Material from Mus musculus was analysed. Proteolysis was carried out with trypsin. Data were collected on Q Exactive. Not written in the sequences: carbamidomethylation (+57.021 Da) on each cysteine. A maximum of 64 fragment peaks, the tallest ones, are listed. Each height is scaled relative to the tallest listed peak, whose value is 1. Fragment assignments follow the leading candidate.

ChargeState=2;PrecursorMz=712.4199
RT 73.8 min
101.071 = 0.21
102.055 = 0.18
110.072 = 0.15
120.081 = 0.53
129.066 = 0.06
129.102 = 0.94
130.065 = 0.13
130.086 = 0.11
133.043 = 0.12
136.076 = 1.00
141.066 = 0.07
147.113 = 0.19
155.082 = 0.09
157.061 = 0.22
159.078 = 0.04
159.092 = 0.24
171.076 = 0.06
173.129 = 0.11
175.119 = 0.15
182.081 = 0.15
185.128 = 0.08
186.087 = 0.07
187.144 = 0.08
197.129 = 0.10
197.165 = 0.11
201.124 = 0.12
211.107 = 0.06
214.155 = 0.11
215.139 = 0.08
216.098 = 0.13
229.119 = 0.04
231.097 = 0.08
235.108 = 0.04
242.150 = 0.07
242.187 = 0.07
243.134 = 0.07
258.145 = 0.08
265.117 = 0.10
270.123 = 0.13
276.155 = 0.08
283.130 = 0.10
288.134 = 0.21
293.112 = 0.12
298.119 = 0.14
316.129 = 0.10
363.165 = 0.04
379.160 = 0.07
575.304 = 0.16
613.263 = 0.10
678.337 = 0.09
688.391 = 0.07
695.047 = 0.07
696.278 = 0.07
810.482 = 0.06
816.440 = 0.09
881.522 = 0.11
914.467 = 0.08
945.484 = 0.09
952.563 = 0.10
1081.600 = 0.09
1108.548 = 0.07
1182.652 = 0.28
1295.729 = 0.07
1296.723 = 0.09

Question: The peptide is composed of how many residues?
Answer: It contains 12 residues.

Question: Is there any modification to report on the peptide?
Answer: No, none.

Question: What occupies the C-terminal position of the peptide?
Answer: Arginine, i.e. R.

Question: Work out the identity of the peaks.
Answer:
102.06	imm E
120.08	imm F
136.08	imm Y
175.12	y1
242.15	internal AAV
242.19	b2
810.48	y6
881.52	y7
952.56	y8
1081.60	y9
1182.65	y10
1295.73	y11
1296.72	y11 13C

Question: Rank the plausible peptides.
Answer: KITEAAVLLFYR
Reliability: near certain

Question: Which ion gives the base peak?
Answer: The identity of the m/z 136.076 peak is imm Y: the immonium ion of tyrosine.

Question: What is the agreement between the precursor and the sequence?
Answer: Theoretical m/z = 712.4190, thus error = +1.2 ppm.

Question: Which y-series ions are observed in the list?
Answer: y1, y6, y7, y8, y9, y10 and y11.